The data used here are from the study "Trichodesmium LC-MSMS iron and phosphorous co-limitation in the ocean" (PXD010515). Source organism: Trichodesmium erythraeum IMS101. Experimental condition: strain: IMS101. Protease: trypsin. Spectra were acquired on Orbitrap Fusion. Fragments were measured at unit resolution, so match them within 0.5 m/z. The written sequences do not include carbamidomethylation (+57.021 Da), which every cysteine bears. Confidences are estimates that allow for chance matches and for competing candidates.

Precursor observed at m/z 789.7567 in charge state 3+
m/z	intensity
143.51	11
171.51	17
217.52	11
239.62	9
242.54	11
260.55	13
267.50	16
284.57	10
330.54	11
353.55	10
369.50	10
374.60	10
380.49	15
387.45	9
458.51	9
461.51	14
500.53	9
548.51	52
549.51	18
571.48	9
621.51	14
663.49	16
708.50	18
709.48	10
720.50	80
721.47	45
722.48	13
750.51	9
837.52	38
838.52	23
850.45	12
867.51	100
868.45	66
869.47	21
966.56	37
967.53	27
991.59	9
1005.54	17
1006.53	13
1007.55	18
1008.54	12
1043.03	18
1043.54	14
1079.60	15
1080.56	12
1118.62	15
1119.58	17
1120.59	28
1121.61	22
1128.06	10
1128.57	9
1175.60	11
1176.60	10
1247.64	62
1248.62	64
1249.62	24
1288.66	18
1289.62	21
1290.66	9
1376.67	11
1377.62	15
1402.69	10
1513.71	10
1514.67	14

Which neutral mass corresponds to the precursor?
Computed: 2366.248 Da. Method: (m/z − 1.00728) × 3.

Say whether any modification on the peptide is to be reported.
No, nothing to report.

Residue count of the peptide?
22 residues in total.

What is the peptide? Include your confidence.
LGISEIQLHEPALVFGDSSNLK
Confidence: 99%

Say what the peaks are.
867.51,y_8
720.50,y_7
868.45,y_8 M+1
1247.64,y_12
548.51,y_5
721.47,y_7 M+1
837.52,b_8-NH3
966.56,y_9
1120.59,b_10
967.53,y_9 M+1
838.52,b_8-NH3 M+1
1121.61,b_10 M+1
549.51,y_5 M+1
1043.03,y_19++
1288.66,b_12
663.49,y_6
1079.60,y_10
461.51,y_4
850.45,y_8-NH3
1080.56,y_10 M+1
1376.67,y_13
1513.71,y_14
1128.06,y_21++
500.53,b_5
991.59,b_9

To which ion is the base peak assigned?
The ion y_8 gives the peak at m/z 867.51; it corresponds to the last 8 residues (FGDSSNLK), charge 1+.